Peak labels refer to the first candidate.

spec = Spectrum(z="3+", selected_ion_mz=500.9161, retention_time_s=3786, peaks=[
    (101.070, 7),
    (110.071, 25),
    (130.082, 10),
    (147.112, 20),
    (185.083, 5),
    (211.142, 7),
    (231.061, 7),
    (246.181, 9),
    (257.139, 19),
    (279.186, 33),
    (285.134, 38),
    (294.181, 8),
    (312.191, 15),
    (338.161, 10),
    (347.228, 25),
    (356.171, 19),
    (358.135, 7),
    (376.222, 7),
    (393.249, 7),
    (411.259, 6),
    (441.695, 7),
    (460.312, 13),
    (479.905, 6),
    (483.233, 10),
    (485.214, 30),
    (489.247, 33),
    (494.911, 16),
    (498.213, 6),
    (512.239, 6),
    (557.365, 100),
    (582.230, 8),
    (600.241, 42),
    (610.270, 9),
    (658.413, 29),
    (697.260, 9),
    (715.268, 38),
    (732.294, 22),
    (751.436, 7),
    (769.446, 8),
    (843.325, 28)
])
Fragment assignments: 147.112 is y1 +K, 246.181 is y2 +V, 347.228 is y3 +T, 460.312 is y4 +L, 557.365 is y5 +P, 279.186 is y5++, 658.413 is y6 +T, 285.134 is b2 +HF, 356.171 is b3 +A, 485.214 is b4 +E, 600.241 is b5 +D, 715.268 is b6 +D, 358.135 is b6++, 843.325 is b7 +Q, 769.446 is y7-NH3, 338.161 is b3-H2O, 582.230 is b5-H2O, 697.260 is b6-H2O, 257.139 is a2, 494.911 is p-H2O+++, 211.142 is int PL, 231.061 is int DD, 294.181 is int TPL-H2O, 312.191 is int TPL, 411.259 is int PLTV, 101.070 is Imm-Q, 110.071 is Imm-H
Assignment: HFAEDDQTPLTVK
P(correct): 99%
PTMs: none
Molecular formula: C66H101N17O23
Precursor mass error: +0.6 ppm
From protein: Inhibitor_I29 domain-containing protein (HPBE_LOCUS856, A0A183F3W3)
Protein positions: 77-89
Neutral mass: 1499.726 Da

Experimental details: Taxon: Heligmosomoides polygyrus bakeri. Conditions of this sample: material: excretory-secretory products; time: L4 stage (6 days post infection). Proteins were cut into peptides with trypsin. MS used: LTQ Orbitrap Elite.